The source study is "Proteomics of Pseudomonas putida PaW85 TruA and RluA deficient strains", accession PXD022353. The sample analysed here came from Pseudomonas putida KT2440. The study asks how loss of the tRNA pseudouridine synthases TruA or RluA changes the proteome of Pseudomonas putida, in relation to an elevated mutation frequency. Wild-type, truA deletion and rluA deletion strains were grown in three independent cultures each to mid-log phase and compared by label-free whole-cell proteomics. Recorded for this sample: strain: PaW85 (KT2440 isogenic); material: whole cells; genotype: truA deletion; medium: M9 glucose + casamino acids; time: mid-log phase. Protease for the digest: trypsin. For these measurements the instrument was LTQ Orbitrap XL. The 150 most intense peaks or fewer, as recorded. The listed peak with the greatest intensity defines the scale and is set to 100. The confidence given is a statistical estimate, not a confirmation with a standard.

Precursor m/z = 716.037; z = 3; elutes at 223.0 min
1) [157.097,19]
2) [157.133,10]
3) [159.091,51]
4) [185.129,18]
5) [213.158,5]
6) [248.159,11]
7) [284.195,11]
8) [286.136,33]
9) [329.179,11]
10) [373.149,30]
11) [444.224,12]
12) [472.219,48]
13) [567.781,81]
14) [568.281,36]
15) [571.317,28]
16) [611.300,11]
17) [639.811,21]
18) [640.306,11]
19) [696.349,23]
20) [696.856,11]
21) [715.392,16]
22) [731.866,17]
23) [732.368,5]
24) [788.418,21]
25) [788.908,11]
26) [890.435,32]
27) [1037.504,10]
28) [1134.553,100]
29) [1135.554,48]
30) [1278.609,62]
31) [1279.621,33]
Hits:
1) VGEWVLAIGSPFGFDHSVTK | near certain
Calculated mass: 2145.0895 Da
Intensity explained: 95%
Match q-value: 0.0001
From protein: Probable periplasmic serine endoprotease DegP-like (Pput_4291, A5W8F5)
Protein positions: 171-190
Observed mass: 2145.089 Da
Order not shown by the fragments: V1-G2, G13-D15, H16-V18, T19-K20
Interpreted peaks: y10 at 1134.553; y10^2+ at 567.781; y12 at 1278.609; W immonium at 159.091; y10 iso1 at 1135.554; b4 at 472.219; y10^2+ iso1 at 568.281; b3 at 286.136; y12 iso1 at 1279.621; y8 at 890.435; internal-GEW at 373.149; y5 at 571.317; y13^2+ at 696.349; y15^2+ at 788.418; y12^2+ at 639.811; b2 at 157.097; internal-LA at 185.129; y14^2+ at 731.866; a4 at 444.224; y11^2+ at 611.300; y2 at 248.159; y13^2+ iso1 at 696.856; internal-VLA at 284.195; internal-AIGS at 329.179; internal-LA-CO at 157.133; y9 at 1037.504; internal-VL at 213.158; y14^2+ iso1 at 732.368